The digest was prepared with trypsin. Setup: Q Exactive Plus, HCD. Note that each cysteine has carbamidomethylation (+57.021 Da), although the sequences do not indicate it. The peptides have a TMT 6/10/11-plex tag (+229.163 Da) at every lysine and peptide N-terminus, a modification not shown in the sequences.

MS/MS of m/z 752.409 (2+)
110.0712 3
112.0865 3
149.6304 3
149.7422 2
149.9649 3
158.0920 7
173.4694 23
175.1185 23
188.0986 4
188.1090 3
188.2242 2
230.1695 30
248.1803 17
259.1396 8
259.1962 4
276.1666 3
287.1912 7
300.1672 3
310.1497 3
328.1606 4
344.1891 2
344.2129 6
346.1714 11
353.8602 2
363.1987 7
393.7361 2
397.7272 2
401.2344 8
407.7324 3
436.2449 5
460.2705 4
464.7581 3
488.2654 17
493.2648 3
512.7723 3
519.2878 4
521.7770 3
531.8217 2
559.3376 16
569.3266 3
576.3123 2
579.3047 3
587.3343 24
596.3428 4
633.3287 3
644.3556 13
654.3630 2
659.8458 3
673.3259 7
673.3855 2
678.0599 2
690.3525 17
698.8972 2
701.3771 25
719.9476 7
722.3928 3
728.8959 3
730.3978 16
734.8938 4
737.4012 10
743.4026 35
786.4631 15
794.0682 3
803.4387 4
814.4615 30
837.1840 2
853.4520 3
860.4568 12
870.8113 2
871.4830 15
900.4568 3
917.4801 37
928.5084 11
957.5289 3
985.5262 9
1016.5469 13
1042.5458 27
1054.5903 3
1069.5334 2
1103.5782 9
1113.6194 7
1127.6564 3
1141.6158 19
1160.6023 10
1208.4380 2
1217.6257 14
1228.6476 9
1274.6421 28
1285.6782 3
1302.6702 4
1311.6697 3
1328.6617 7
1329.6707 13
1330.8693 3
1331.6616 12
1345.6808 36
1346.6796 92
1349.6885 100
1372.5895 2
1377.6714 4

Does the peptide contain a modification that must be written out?
Modifications to report: none.

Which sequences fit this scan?
* GGGSVGGIGGGGVSTR	99%

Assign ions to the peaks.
[(112.09, "Imm-R-NH3"), (158.09, "y1-NH3"), (175.12, "y1"), (230.17, "intact tag"), (259.14, "y2-NH3"), (259.20, "a1"), (276.17, "y2"), (287.19, "b1"), (344.21, "b2"), (346.17, "y3-NH3"), (363.20, "y3"), (401.23, "b3"), (460.27, "a4"), (488.27, "b4"), (519.29, "y5"), (559.34, "a5"), (569.33, "b5-H2O"), (576.31, "y6"), (587.33, "b5"), (633.33, "y7"), (644.36, "b6"), (673.33, "y8-NH3"), (673.39, "a7"), (690.35, "y8"), (701.38, "b7"), (743.40, "precursor-H2O^2"), (786.46, "a8"), (803.44, "y9"), (814.46, "b8"), (860.46, "y10"), (871.48, "b9"), (900.46, "y11-NH3"), (917.48, "y11"), (928.51, "b10"), (957.53, "a11"), (985.53, "b11"), (1016.55, "y12"), (1042.55, "b12"), (1103.58, "y13"), (1113.62, "a13"), (1141.62, "b13"), (1160.60, "y14"), (1217.63, "y15"), (1228.65, "b14")]

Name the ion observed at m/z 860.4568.
Peak at m/z 860.4568, assigned y10: the last 10 residues (GIGGGGVSTR), charge 1+.

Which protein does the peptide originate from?
Uncharacterized protein (CTHT_0044950, G0S987, Chaetomium thermophilum), residues 175 to 190.

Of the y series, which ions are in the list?
y1, y2, y3, y5, y6, y7, y8, y9, y10, y11, y12, y13, y14 and y15.

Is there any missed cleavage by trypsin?
Zero missed sites.